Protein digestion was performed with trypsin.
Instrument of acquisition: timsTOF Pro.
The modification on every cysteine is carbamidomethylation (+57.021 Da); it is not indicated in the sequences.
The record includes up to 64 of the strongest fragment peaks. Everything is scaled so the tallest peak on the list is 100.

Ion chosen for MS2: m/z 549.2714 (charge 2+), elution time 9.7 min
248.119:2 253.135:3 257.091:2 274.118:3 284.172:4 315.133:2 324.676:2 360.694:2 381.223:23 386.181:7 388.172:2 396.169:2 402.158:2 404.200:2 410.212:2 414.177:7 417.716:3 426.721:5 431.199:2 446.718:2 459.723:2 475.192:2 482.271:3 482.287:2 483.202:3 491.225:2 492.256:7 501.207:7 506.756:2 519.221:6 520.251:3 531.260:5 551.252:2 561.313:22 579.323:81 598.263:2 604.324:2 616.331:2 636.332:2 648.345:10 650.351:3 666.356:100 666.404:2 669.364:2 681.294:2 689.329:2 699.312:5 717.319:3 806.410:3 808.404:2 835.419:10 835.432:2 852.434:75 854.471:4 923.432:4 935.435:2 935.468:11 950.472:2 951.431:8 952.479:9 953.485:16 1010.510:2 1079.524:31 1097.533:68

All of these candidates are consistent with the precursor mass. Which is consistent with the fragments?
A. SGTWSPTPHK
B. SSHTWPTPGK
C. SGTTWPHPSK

Best fit: A
Matching the b and y ions to the spectrum gives 12 for A, 2 for B and 5 for C.

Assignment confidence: 99%
Fragment assignments:
y2: 284.172
y3: 381.223
y4: 482.271
y5: 579.323
y6: 666.356
y7: 852.434
y7++: 426.721
y8: 953.485
y9: 1010.510
b5: 519.221
b7: 717.319
b9: 951.431
y5-H2O: 561.313
y6-H2O: 648.345
y6-H2O++: 324.676
y7-NH3: 835.419
y7-H2O++: 417.716
y8-H2O: 935.468
b4-H2O: 414.177
b5-H2O: 501.207
b6-H2O: 598.263
b7-H2O: 699.312
a5: 491.225
a7: 689.329
a9: 923.432
parent: 1097.533
internal-WS: 274.118